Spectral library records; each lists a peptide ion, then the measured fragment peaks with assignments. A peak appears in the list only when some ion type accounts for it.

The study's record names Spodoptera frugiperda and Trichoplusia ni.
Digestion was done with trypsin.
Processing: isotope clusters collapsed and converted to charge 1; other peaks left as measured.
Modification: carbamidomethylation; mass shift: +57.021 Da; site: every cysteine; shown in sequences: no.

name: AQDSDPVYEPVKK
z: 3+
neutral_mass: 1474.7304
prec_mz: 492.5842
peaks:
  - [129.102, 100, "y1-H2O"]
  - [130.086, 25, "y1-NH3"]
  - [136.076, 77, "imm(Y)"]
  - [147.113, 38, "y1"]
  - [169.134, 57, "int(PV-CO)"]
  - [175.072, 8, "int(DS-CO)"]
  - [183.077, 29, "b2-NH3"]
  - [185.056, 15, "int(DS-H2O)"]
  - [197.129, 44, "int(PV)"]
  - [200.103, 33, "b2"]
  - [203.066, 9, "int(DS)"]
  - [228.171, 7, "int(VK)"]
  - [244.093, 5, "int(QD)"]
  - [257.197, 9, "y2-H2O"]
  - [265.118, 20, "int(YE-CO)"]
  - [275.208, 34, "y2"]
  - [293.113, 15, "int(YE)"]
  - [298.103, 6, "b3-NH3"]
  - [300.082, 10, "int(DSD-H2O)"]
  - [315.131, 6, "b3"]
  - [318.093, 5, "int(DSD)"]
  - [325.223, 28, "int(PVK)"]
  - [390.167, 9, "int(YEP)"]
  - [471.329, 74, "y4"]
  - [489.234, 12, "int(PVYE)"]
  - [499.178, 7, "b5-H2O"]
  - [500.161, 8, "b5-NH3"]
  - [517.189, 17, "b5"]
  - [582.360, 17, "y5-H2O"]
  - [600.373, 9, "y5"]
  - [614.241, 6, "b6"]
  - [713.309, 9, "b7"]
  - [763.435, 64, "y6"]
  - [862.505, 15, "y7"]
  - [959.556, 53, "y8"]
Confidence in the match: very high